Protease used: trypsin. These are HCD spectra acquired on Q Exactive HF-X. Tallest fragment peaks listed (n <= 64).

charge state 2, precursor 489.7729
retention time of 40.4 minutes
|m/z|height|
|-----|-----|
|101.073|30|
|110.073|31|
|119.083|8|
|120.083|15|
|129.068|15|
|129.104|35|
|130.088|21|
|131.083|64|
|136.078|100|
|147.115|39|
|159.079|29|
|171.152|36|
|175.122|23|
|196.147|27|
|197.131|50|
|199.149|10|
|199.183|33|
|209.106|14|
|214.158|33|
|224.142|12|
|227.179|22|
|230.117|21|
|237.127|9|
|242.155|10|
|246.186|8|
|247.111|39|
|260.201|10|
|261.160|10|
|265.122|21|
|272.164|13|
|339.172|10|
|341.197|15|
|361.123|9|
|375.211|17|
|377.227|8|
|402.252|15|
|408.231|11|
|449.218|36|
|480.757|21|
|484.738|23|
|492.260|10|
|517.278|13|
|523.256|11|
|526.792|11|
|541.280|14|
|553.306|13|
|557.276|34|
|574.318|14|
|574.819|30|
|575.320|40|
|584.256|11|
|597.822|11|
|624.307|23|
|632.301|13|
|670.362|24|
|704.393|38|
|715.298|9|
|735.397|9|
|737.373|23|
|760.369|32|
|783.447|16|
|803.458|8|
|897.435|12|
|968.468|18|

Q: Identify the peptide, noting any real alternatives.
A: QILTDFNK (99%)

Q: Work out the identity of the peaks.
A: 101.073 a1, 120.083 imm F, 129.104 y1-H2O, 130.088 y1-NH3, 147.115 y1, 214.158 a2, 224.142 b2-H2O, 242.155 b2, 261.160 y2, 408.231 y3, 480.757 precursor-H2O++, 523.256 y4, 553.306 b5-H2O, 624.307 y5
Probable co-eluting peptide: SALLIAHQDDINR [z=3] - 159.079 b2, 175.122 y1, 272.164 b3, 402.252 y3, 517.278 y4, 760.369 y6, 897.435 y7, 968.468 y8